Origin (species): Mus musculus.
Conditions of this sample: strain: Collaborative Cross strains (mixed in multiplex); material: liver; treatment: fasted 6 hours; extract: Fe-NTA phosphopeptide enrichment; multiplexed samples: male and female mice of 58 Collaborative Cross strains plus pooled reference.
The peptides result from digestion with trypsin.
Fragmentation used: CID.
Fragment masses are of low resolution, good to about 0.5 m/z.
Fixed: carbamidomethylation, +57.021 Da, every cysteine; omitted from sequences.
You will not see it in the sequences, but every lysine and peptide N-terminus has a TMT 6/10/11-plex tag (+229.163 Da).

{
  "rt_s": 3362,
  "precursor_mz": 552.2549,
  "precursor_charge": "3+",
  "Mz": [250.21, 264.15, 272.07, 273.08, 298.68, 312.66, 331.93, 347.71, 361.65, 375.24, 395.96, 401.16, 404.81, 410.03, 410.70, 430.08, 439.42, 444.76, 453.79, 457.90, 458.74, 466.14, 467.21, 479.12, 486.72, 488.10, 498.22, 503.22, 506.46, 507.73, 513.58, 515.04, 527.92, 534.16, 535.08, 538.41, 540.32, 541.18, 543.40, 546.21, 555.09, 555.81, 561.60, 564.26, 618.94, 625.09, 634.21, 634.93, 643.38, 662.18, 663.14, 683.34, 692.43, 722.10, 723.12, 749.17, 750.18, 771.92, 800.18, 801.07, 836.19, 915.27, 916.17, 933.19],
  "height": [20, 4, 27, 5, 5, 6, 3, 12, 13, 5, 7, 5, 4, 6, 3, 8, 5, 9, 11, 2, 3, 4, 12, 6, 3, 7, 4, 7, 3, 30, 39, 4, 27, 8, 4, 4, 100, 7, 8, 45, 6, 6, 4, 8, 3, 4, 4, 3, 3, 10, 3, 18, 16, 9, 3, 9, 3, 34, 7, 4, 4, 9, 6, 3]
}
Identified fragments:
- y(2) +PR, 272.07
- y(3) +E, 401.16
- y(4) +N, 515.04
- y(5) +F, 662.18
- y(6) +S, 749.17
- y(6)²⁺, 375.24
- y(7) +S, 836.19
- y(8) +P, 933.19
- y(8)²⁺, 467.21
- y(10)²⁺ +PP, 564.26
- b(2) +MS(ph), 527.92
- b(3) +P, 625.09
- b(4) +P, 722.10
- b(6)²⁺ +PS, 453.79
- b(10)²⁺, 692.43
- y(8)-H2O, 915.27
- b(2)-H3PO4, 430.08
- b(6)-H2O²⁺, 444.76
- b(10)-H2O²⁺, 683.34
- precursor-H2O³⁺, 546.21
- y(5) isotope, 663.14
- b(4) isotope, 723.12
- y(6) isotope, 750.18
- y(8)-H2O isotope, 916.17
Best candidate: MS(ph)PPPSSFNEPR
How sure: near certain, 98%
Calculated monoisotopic mass: 1653.7425 Da | Error: +0.2 ppm | Matched intensity: 39% | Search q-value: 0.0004